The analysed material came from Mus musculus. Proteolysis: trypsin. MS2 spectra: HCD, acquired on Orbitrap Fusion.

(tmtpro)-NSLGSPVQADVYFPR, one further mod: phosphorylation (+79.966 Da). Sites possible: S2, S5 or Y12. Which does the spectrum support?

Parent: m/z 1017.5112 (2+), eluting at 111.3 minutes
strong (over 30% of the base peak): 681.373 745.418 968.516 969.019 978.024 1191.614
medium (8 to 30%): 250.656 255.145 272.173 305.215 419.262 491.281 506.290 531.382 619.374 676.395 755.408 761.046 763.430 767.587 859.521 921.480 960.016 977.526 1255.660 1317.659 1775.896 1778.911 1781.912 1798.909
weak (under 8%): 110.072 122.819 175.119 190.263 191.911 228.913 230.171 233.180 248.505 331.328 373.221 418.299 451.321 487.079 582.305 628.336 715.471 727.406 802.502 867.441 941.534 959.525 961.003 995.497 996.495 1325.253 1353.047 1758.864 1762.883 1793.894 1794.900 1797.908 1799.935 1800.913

It is S5, and not S2, that fits b2 at 506.290, b3 at 619.374 and b4 at 676.395. S5 fits y4 at 582.305, y5 at 681.373 and y10 at 1191.614; the alternative, Y12, fails to. The residue carrying it is S5: (tmtpro)-NSLGS(ph)PVQADVYFPR.

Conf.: confident
Fragment ions: prec-H3PO4++ isotope = 969.019, prec-H3PO4++ = 968.516, y5 = 681.373, b5-H3PO4 = 745.418, y10 = 1191.614, b1 = 419.262, b3 = 619.374, b2 = 506.290, y2 = 272.173, y2-NH3 = 255.145, b10-H3PO4 = 1255.660, y12-H3PO4 = 1317.659, b4 = 676.395, cleaved tag = 305.215, y1 = 175.119, y4 = 582.305, y8 isotope = 996.495, y8 = 995.497, y7 = 867.441, b7-H3PO4 = 941.534